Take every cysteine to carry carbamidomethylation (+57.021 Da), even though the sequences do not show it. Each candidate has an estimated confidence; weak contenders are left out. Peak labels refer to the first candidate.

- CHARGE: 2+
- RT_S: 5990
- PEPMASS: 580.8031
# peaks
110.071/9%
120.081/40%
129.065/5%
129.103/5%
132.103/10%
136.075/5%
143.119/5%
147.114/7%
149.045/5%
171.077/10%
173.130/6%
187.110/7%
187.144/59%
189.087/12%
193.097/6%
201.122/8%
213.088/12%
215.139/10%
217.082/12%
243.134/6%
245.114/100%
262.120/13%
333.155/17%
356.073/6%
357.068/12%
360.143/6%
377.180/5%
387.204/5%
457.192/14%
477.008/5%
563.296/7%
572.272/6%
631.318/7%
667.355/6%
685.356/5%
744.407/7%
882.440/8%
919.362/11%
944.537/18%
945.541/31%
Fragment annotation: imm H = 110.071 | imm F = 120.081 | y1+ = 132.103 | a2+ = 189.087 | b2+ = 217.082 | internal-GGF = 262.120 | y6+ = 631.318 | y7+ = 744.407 | b9+ = 882.440 | y9+ = 944.537
Rank 1: TDSIIHTGGFL
Estimated confidence: 0.80
Neutral mass: 1159.592 Da

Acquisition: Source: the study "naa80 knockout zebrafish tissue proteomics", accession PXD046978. Taxonomy: Danio rerio. Conditions of this sample: material: gut; genotype: wild type. enzyme=trypsin. MS2 spectra: HCD, acquired on Orbitrap Exploris 480.